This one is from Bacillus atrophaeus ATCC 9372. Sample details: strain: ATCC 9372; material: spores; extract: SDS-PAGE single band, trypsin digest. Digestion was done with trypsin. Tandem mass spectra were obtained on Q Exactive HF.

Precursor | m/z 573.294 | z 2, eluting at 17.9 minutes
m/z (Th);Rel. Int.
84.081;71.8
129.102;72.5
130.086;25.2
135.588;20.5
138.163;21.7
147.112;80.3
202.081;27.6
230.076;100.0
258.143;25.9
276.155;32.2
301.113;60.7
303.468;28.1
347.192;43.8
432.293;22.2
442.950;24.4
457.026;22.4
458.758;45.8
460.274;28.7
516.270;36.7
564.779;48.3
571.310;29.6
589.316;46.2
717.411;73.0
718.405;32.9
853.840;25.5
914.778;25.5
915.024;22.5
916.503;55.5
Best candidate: NDAQKELAEK
Match probability: 0.99
Modified residues: none
From protein: Proline--tRNA ligase (proS, A0ABN3Z888)
Order taken from the database: none
Labelled peaks:
- 147.11: y(1)
- 276.16: y(2)
- 347.19: y(3)
- 460.27: y(4)
- 589.32: y(5)
- 717.41: y(6)
- 916.50: y(8)
- 458.76: y(8)++
- 516.27: y(9)++
- 230.08: b(2)
- 301.11: b(3)
- 129.10: y(1)-H2O
- 130.09: y(1)-NH3
- 258.14: y(2)-H2O
- 571.31: y(5)-H2O
- 202.08: a(2)
- 564.78: parent-NH3++
- 84.08: K-NH3 immonium